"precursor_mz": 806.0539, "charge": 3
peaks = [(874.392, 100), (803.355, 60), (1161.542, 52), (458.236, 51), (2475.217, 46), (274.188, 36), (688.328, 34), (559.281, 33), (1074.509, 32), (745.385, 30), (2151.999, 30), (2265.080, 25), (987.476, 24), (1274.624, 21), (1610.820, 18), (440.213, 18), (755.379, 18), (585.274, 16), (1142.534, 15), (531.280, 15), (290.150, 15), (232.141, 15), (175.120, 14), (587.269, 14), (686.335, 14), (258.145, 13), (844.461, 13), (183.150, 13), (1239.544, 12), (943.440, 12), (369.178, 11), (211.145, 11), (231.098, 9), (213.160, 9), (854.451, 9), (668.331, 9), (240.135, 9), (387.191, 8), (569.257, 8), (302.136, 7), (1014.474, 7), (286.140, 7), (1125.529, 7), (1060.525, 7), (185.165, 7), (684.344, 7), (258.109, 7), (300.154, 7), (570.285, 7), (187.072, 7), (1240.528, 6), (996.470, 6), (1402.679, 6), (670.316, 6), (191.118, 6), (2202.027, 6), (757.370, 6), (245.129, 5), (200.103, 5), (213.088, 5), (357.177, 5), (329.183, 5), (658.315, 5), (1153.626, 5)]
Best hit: GVTEAEVADAAQLSSLADETPEGR (very high)
Modifications: none
Calculated mass: 2415.1401 Da
Error: -0.1 ppm
Backbone bonds with an ion: 18 of 23
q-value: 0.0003
From protein: Potassium-transporting ATPase ATP-binding subunit (kdpB1, A0ABY3YXL4)
Order taken from the database: G1-T3, A5-E6, D9-A10, P21-E22
Matched peaks:
874.39 → y8
803.36 → y7
1161.54 → y11
458.24 → y4
688.33 → y6
559.28 → y5
1074.51 → y10
987.48 → y9
1274.62 → y12
440.21 → b5-H2O
1142.53 → b12
232.14 → y2
175.12 → y1
587.27 → b6
686.34 → b7
258.15 → b3
943.44 → b10
369.18 → b4-H2O
231.10 → int TE
668.33 → b7-H2O
240.14 → b3-H2O
387.19 → b4
569.26 → b6-H2O
302.14 → int TEA
1014.47 → b11
286.14 → int VAD
258.11 → int ADA
300.15 → int AEV
187.07 → int AD
996.47 → b11-H2O
1402.68 → y13
670.32 → y6-H2O
757.37 → b8
200.10 → int AQ
213.09 → int TE-H2O
357.18 → int VADA
329.18 → int QLS

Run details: The sample is from Streptomyces rimosus subsp. rimosus. Experimental condition: material: cells. Digestion: trypsin. Measurements were performed with Q Exactive HF as the instrument. The peak lists were processed by MaxQuant, which moves fragments of known charge to their 1+ m/z.